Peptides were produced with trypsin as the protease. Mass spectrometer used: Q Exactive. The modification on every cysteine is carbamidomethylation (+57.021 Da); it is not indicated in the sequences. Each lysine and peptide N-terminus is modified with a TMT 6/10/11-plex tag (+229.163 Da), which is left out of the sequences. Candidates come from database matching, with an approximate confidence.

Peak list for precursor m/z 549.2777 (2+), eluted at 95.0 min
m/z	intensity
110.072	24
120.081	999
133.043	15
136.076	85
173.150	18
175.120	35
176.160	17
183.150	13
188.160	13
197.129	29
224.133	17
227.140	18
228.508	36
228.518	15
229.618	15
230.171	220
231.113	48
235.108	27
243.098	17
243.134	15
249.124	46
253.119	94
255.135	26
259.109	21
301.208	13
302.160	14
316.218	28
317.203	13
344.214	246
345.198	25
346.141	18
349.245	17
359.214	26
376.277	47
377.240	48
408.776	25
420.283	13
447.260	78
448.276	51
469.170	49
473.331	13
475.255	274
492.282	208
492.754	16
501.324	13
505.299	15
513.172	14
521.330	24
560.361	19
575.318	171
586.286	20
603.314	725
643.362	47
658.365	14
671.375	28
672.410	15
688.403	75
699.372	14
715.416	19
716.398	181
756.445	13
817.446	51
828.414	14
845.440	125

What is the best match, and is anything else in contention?
NMQIEFS, probability 90%

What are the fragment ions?
120.08 is imm(F), 230.17 is tag ion, 235.11 is y2-H2O, 243.13 is internal IE, 253.12 is y2, 316.22 is a1, 344.21 is b1, 447.26 is a2, 475.26 is b2, 575.32 is a3, 586.29 is b3-NH3, 603.31 is b3, 688.40 is a4, 699.37 is b4-NH3, 716.40 is b4, 817.45 is a5, 828.41 is b5-NH3, 845.44 is b5